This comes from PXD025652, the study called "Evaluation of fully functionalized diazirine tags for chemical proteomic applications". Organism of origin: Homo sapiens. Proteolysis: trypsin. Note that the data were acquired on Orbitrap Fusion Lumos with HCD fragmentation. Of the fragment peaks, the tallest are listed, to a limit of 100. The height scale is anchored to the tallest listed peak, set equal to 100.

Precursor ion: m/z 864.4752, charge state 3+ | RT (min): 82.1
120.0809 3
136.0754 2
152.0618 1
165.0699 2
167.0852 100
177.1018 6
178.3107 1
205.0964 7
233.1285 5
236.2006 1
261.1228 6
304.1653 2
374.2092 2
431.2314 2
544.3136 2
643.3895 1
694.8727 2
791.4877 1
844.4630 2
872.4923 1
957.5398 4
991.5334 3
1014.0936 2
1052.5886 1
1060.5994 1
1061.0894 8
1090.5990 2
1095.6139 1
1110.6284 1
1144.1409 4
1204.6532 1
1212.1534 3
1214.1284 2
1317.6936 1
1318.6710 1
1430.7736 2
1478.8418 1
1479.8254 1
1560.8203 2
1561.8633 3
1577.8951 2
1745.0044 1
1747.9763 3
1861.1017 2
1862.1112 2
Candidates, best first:
- GLGSPLM[Oxidation]GLTFINALVFGVQGNTLR, toss-up
Ion assignments: y8 (844.4630), y9 +F (991.5334), y10 +V (1090.5990), y13^2+ +NAL (694.8727), b13 (1317.6936), b17 (1747.9763), imm(F) (120.0809)